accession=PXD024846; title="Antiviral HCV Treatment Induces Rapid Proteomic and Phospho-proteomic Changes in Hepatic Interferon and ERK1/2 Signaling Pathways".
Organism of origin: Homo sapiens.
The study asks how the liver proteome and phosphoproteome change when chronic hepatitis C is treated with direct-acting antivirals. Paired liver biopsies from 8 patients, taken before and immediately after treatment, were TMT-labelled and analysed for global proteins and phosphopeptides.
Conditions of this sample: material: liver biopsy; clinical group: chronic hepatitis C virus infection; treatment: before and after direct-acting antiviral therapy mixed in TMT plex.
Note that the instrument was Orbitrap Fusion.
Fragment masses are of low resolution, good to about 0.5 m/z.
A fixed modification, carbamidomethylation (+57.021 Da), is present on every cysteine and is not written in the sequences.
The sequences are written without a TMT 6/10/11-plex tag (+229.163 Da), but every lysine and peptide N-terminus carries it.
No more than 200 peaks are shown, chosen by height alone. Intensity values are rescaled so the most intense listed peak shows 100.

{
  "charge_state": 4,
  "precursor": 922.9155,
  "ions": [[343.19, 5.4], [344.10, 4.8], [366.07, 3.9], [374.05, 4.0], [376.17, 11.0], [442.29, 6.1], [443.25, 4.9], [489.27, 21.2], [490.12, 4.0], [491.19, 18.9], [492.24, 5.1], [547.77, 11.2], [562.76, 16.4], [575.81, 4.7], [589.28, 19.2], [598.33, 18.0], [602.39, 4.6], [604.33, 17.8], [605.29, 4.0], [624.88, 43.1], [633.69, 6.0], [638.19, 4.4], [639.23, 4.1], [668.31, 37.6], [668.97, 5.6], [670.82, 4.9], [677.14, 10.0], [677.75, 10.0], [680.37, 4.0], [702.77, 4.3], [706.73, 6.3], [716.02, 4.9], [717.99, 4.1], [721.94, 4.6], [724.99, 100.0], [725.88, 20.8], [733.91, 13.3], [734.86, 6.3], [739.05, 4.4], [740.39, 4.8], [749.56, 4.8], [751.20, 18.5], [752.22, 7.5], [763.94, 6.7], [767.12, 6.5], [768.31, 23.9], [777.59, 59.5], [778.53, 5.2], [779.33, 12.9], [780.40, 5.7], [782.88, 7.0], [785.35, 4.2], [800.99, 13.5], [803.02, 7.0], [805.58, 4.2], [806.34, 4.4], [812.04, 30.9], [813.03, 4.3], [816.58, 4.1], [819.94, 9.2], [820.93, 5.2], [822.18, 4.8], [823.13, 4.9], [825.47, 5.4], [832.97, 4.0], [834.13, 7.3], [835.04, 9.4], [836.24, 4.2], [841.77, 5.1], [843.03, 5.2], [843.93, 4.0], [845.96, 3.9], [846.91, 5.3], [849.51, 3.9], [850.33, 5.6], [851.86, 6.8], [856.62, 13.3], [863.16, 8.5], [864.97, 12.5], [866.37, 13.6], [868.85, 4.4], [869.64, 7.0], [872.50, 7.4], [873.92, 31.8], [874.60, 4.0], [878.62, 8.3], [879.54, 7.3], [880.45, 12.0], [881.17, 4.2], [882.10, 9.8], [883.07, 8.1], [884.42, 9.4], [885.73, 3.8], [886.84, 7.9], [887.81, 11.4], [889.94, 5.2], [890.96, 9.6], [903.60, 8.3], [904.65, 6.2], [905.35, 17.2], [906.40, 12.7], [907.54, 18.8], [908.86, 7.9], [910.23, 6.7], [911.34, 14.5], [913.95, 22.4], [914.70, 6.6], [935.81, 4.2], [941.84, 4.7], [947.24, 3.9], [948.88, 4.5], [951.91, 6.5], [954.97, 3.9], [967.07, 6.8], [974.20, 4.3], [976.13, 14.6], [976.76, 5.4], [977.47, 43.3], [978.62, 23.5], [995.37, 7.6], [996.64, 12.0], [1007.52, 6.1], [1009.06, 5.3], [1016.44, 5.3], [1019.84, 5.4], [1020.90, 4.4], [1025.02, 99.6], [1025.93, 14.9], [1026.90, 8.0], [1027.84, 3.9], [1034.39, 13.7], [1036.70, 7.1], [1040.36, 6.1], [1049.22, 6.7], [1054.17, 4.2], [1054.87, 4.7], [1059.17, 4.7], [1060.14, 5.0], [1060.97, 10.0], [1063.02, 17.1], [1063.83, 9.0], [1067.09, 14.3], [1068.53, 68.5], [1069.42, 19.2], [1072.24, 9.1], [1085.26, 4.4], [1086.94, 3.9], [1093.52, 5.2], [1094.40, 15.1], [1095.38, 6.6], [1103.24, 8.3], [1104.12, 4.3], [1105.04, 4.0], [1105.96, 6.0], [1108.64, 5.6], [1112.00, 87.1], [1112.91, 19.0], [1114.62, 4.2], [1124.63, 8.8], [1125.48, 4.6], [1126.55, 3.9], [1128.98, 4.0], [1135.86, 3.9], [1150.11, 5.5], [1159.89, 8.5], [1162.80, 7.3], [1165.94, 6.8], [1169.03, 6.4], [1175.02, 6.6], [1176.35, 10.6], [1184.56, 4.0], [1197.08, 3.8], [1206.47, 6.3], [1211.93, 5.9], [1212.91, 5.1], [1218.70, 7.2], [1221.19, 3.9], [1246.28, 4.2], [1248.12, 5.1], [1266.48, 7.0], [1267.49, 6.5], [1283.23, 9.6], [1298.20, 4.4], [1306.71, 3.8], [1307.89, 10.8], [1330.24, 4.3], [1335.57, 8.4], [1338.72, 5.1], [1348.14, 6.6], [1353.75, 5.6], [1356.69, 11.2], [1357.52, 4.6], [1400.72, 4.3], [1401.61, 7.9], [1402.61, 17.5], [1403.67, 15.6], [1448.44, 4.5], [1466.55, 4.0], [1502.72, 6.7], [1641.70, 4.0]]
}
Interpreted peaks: 376.17 -> y1, 491.19 -> y2, 492.24 -> y2 13C, 562.76 -> y7^2, 604.33 -> y3, 605.29 -> y3 13C, 680.37 -> b4, 777.59 -> b13^2, 779.33 -> b5, 780.40 -> b5 13C, 812.04 -> b14-H2O^2, 866.37 -> b6, 880.45 -> y5, 976.13 -> y15-H3PO4^2 or y14^2, 977.47 -> y6, 978.62 -> y6 13C, 995.37 -> b7, 1025.02 -> y15^2, 1063.02 -> y17-H3PO4^2, 1068.53 -> y16^2, 1094.40 -> b8, 1095.38 -> b8 13C, 1112.00 -> y17^2, 1124.63 -> y7, 1125.48 -> y7 13C, 1266.48 -> b10, 1267.49 -> b10 13C, 1283.23 -> b22^2, 1335.57 -> b11-H2O, 1356.69 -> b23^2, 1466.55 -> b12
Shortlist:
1. DSM[Oxidation]TVSEVTASISSPS[Phospho]EEDASEM[Oxidation]PEFLDK (weak, 45%)
2. DSM[Oxidation]TVSEVTASISS[Phospho]PSEEDASEM[Oxidation]PEFLDK (very weak, 35%)
3. DSM[Oxidation]TVSEVTASIS[Phospho]SPSEEDASEM[Oxidation]PEFLDK (very weak, 10%)
4. DSM[Oxidation]TVSEVTASISSPSEEDAS[Phospho]EM[Oxidation]PEFLDK (very weak, 5%)
Protein: Lipopolysaccharide-responsive and beige-like anchor protein (LRBA, P50851) | Residues: 1071-1099